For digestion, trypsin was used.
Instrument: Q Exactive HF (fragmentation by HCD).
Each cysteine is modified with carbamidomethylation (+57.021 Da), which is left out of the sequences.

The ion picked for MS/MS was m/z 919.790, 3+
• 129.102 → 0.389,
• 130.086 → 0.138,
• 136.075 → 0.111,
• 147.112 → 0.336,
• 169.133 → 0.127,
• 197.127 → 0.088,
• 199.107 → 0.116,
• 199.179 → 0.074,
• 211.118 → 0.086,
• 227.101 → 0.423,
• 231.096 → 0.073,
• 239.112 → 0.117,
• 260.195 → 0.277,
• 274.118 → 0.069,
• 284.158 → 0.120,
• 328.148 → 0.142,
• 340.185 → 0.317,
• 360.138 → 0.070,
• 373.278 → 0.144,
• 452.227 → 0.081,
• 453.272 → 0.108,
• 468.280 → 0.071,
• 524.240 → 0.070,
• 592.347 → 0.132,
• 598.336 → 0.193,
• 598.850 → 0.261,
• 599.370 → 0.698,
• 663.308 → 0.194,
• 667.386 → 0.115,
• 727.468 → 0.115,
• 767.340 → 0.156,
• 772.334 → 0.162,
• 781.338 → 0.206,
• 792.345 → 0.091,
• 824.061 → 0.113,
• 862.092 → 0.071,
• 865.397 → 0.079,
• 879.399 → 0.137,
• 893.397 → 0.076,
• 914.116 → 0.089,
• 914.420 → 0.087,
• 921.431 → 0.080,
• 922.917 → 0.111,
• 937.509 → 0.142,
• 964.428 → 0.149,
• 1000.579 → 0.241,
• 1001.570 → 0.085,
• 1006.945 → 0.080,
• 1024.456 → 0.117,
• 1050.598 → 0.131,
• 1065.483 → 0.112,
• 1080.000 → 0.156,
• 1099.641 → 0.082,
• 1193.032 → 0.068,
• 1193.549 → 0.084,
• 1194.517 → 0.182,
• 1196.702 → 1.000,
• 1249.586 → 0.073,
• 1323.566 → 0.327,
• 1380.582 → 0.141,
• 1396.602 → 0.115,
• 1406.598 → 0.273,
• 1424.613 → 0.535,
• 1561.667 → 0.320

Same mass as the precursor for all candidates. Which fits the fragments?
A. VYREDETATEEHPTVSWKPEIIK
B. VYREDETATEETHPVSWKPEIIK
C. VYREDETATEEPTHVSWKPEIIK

(B)
Looking at matched b and y ions, we get 19 for A, 25 for B and 19 for C.

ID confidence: high, 99%
Matched peaks:
129.102,y1-H2O+
130.086,y1-NH3+
136.075,immonium Y
147.112,y1+
169.133,internal PV-CO
197.127,internal PV
199.107,internal PE-CO
211.118,internal TH-CO
227.101,internal PE
231.096,internal ET
239.112,internal TH
260.195,y2+
274.118,internal SW
284.158,internal PVS
340.185,internal PEI
360.138,internal TEE
373.278,y3+
453.272,internal PEII
468.280,internal KPEI
524.240,b9-H2O++
598.336,internal PVSWK
598.850,y10++
599.370,y5+
663.308,b5+
667.386,y11++
727.468,y6+
772.334,b13-H2O++
781.338,b13++
792.345,b6+
865.397,a7+
879.399,b15++
893.397,b7+
914.116,prec-NH3+++
922.917,b16++
964.428,b8+
1000.579,y8+
1006.945,b17-H2O++
1065.483,b9+
1080.000,b18++
1099.641,y9+
1193.032,b20++
1194.517,b10+
1196.702,y10+
1249.586,b21++
1323.566,b11+
1406.598,b12-H2O+
1424.613,b12+
1561.667,b13+